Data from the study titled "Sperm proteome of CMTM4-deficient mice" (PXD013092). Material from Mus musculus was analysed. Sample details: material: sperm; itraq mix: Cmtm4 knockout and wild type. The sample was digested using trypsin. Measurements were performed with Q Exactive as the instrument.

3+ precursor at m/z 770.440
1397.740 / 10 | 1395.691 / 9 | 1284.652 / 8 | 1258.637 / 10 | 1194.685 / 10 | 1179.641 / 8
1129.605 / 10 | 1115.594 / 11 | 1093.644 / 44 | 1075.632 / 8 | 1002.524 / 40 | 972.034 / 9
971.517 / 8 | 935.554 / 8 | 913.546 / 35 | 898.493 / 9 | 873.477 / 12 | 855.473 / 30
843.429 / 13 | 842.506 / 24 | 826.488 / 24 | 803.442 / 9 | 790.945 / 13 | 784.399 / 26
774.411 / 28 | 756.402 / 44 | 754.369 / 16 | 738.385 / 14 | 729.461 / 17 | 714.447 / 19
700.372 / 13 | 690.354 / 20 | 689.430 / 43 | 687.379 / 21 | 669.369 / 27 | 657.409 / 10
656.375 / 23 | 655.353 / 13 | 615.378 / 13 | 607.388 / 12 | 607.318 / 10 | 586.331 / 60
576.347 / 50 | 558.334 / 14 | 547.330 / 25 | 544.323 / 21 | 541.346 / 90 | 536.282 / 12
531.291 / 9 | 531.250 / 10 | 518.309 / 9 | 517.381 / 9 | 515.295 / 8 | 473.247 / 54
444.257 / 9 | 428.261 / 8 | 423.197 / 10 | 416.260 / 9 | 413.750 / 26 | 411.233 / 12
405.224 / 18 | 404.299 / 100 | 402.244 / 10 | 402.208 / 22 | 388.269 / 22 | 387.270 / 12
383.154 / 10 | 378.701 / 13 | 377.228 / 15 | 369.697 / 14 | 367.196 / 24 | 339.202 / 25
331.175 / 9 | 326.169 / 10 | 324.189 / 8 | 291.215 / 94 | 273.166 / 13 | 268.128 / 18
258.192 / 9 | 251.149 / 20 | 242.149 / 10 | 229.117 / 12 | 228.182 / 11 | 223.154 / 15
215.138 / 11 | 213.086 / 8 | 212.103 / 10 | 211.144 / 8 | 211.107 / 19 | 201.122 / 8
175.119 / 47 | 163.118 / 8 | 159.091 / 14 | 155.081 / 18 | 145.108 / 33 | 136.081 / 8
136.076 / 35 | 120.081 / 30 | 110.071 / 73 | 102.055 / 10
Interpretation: [iTRAQ4plex]-QEALTSVELTPGLHLGDIK[iTRAQ4plex]
ID confidence: probable
PTMs: an iTRAQ 4-plex tag on the N-terminus and an iTRAQ 4-plex tag on K19 | Formula: C97[13C]6H173N25[15N]2O32 | Intensity explained: 53% | Protein: SPATA31 subfamily H member 1 (Spata31h1, A0A1W2P6U8) | Protein's organism: Mus musculus | Measured neutral mass: 2308.298 Da | Residues the ladder does not order: P11-L13, G16-D17
What each peak is: 404.299 y2, 291.215 y1, 110.071 H immonium, 586.331 b4, 473.247 b3, 576.347 y4, 756.402 b6-H2O, 1093.644 y9, 689.430 y5, 1002.524 b8, 145.108 intact tag, 855.473 b7-H2O, 774.411 b6, 669.369 b5-H2O, 413.750 y6(2+), 547.330 y9(2+), 826.488 y6, 402.208 b2, 687.379 b5, 251.149 internal LH, 211.107 internal VE-H2O, 155.081 internal PG, 405.224 internal PGLH, 223.154 internal LH-CO, 558.334 y4-H2O, 273.166 b1, 387.270 y2-NH3, 229.117 internal VE, 873.477 b7, 1115.594 b9, 215.138 internal LT, 423.197 internal HLGD, 1194.685 y10, 102.055 E immonium, 518.309 internal PGLHL, 803.442 y14-NH3(2+), 201.122 internal VE-CO, 1075.632 y9-H2O